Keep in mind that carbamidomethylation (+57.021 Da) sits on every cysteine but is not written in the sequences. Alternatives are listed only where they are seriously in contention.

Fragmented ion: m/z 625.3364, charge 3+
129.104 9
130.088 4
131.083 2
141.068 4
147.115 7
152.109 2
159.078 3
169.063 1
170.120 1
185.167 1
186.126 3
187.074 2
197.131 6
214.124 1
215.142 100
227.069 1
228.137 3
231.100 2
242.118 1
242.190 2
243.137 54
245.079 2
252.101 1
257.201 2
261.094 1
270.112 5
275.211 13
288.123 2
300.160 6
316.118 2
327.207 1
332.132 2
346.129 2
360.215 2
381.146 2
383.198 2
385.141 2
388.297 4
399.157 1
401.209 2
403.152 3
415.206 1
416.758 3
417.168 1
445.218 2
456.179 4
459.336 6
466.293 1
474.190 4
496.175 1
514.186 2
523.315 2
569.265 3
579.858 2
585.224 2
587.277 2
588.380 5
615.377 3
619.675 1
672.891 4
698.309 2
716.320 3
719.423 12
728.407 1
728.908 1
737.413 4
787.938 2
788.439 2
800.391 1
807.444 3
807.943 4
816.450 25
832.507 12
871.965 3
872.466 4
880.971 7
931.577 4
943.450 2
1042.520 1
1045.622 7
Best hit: LEGTEDALNVIMEAIKK (99%)
Modified residues: none
Elemental formula: C81H140N20O28S
Explained intensity: 91%
Backbone bonds with an ion: 16 of 16
Neutral mass: 1872.987 Da
Fragment matches: a2 = 215.142; b2 = 243.137; y15 2+ = 816.450; y2 = 275.211; y6 = 719.423; y7 = 832.507; y1-H2O = 129.104; y16 2+ = 880.971; y9 = 1045.622; y1 = 147.115; b3 = 300.160; y4 = 459.336; y5 = 588.380; internal-EGT-H2O = 270.112; y8 = 931.577; y13 2+ = 737.413; y16-H2O 2+ isotope = 872.466; y15-NH3 2+ = 807.943; y12 2+ = 672.891; y1-NH3 = 130.088; internal-GT-H2O = 141.068; y3 = 388.297; y7 2+ = 416.758; y16-H2O 2+ = 871.965; internal-NV-CO = 186.126; internal-GT = 159.078; internal-GTED = 403.152; y15-H2O 2+ = 807.444; internal-LN = 228.137; b7 = 716.320; y11 2+ = 615.377; internal-IMEA = 445.218; b7-H2O = 698.309; internal-MEA = 332.132; y14 2+ isotope = 788.439; y9 2+ = 523.315; internal-GT-CO = 131.083; y14 2+ = 787.938; y2-H2O = 257.201; internal-EDA = 316.118; y6 2+ = 360.215; b4 = 401.209; b4-H2O = 383.198; b9 = 943.450; internal-ED = 245.079; internal-TED = 346.129; internal-IK = 242.190; y10 2+ = 579.858; internal-EG = 187.074; internal-TE = 231.100; internal-EGT = 288.123; internal-EGTE = 417.168; internal-EG-H2O = 169.063; internal-ME = 261.094; y13-H2O 2+ isotope = 728.908; prec-NH3 3+ = 619.675; y8 2+ = 466.293; b10 = 1042.520; internal-NV = 214.124; internal-ED-H2O = 227.069; internal-LNV = 327.207; y13-H2O 2+ = 728.407

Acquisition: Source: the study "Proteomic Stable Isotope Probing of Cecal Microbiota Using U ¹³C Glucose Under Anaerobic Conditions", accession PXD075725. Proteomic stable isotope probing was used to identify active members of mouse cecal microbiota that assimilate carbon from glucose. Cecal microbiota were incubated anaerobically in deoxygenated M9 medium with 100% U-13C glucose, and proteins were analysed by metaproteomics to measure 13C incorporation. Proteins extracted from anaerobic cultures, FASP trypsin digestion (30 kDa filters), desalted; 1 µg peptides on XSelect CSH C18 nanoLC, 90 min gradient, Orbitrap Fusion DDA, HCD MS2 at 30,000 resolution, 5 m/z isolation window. Experimental condition: organism: mouse cecal microbiota; treatment: 100% U-13C glucose labelling; medium: deoxygenated M9 medium with 0.3 g/L sodium thioglycolate; setting: anaerobic incubation. Enzymatic digestion was performed using trypsin. MS instrument: Orbitrap Fusion Lumos | fragmentation: HCD.